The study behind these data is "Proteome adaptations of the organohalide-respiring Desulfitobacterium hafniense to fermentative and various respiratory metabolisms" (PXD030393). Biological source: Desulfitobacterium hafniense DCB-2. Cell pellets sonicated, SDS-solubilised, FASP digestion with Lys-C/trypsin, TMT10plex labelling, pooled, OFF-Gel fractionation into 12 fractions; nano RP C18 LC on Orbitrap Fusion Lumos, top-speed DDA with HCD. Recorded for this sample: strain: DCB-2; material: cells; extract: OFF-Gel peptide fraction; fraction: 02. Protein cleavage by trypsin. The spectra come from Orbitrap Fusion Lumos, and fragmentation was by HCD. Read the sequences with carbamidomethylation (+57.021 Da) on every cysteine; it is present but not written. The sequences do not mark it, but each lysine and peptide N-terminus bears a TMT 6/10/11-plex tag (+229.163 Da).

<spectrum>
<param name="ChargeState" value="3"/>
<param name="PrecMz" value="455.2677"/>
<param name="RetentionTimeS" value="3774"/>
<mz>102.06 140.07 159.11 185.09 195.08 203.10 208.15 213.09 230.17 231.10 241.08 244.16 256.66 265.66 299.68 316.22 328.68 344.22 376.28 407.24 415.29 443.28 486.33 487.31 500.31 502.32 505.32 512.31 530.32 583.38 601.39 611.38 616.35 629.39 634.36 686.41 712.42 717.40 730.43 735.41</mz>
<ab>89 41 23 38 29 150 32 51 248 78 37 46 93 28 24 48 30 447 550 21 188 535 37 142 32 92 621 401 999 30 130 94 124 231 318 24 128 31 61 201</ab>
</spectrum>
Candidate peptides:
1. NVSVTEQ(deam)K [near certain, 99%]
Formula: C53[13C]8H104N12[15N]2O20
Calculated mass: 1362.7760 Da
Bonds covered: 7 of 7
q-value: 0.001
Taxon: Desulfitobacterium hafniense
Order not shown by the fragments: none
Peak identities: 102.06 = imm E, 203.10 = int. TE-CO, 213.09 = int. TE-H2O, 230.17 = tag ion, 231.10 = int. TE, 316.22 = a1, 344.22 = b1, 376.28 = y1, 415.29 = a2, 443.28 = b2, 487.31 = y2-H2O, 502.32 = a3, 505.32 = y2, 512.31 = b3-H2O, 530.32 = b3, 601.39 = a4, 611.38 = b4-H2O, 616.35 = y3-H2O, 629.39 = b4, 634.36 = y3, 712.42 = b5-H2O, 717.40 = y4-H2O, 730.43 = b5, 735.41 = y4